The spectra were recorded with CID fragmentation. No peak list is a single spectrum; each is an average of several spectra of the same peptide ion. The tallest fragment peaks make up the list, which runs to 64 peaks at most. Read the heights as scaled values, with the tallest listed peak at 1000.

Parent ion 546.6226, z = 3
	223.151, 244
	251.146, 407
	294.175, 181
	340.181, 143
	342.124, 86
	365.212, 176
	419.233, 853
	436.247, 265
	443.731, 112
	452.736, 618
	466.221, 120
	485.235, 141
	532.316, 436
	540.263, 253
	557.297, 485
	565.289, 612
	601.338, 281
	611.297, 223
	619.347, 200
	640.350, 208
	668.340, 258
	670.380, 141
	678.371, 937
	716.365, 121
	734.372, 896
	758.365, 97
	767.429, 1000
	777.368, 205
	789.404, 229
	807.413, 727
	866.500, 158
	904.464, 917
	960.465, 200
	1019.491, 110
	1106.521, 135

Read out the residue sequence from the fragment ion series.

For precursor m/z 546.6226 and charge 3+: neutral mass 1636.846 Da.

y ladder, read from the C-terminal end, beginning with water plus a proton (19.018):
y2 294.175: +275.157 = tentatively F + K, order unknown
y3 365.212: +71.037 = A
y4 436.247: +71.035 = A
y5 565.289: +129.042 = E
y6 678.371: +113.082 = L/I
y7 807.413: +129.042 = E
y8 904.464: +97.051 = P
y9 1019.491: +115.027 = D
y10 1106.521: +87.030 = S
From the final y ion to the whole peptide (MH+): 531.33 = a gap of unknown composition

The b ions, taken from the N-terminus, build up from a proton (1.007):
b2 251.146: +250.139 = tentatively H + L/I, order unknown
b4 419.233: +168.087 = tentatively A + P, order unknown
b5 532.316: +113.083 = L/I
b6 619.347: +87.031 = S
b7 734.372: +115.025 = D
b9 960.465: +226.093 = tentatively E + P, order unknown

The steps fix (250.139 Da)(168.087 Da)LSDPELEAA(275.157 Da), where a mass stands for residues that they leave open. Each L may be isoleucine.

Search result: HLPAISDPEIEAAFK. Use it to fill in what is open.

- HL: calculated 250.143, observed 250.139
- PA: calculated 168.090, observed 168.087
- FK: calculated 275.163, observed 275.157
The peptide's calculated mass is 1636.846 Da.

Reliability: 0.99
Annotated peaks:
m/z 294.175: y2
m/z 365.212: y3
m/z 436.247: y4
m/z 565.289: y5
m/z 678.371: y6
m/z 807.413: y7
m/z 904.464: y8
m/z 452.736: y8(2+)
m/z 1019.491: y9
m/z 1106.521: y10
m/z 251.146: b2
m/z 419.233: b4
m/z 532.316: b5
m/z 619.347: b6
m/z 734.372: b7
m/z 960.465: b9
m/z 789.404: y7-H2O
m/z 443.731: y8-H2O(2+)
m/z 601.338: b6-H2O
m/z 716.365: b7-H2O
m/z 223.151: a2
m/z 340.181: int(PEI)
m/z 342.124: int(DPE)
m/z 540.263: int(PEIEA)
m/z 611.297: int(PEIEAA)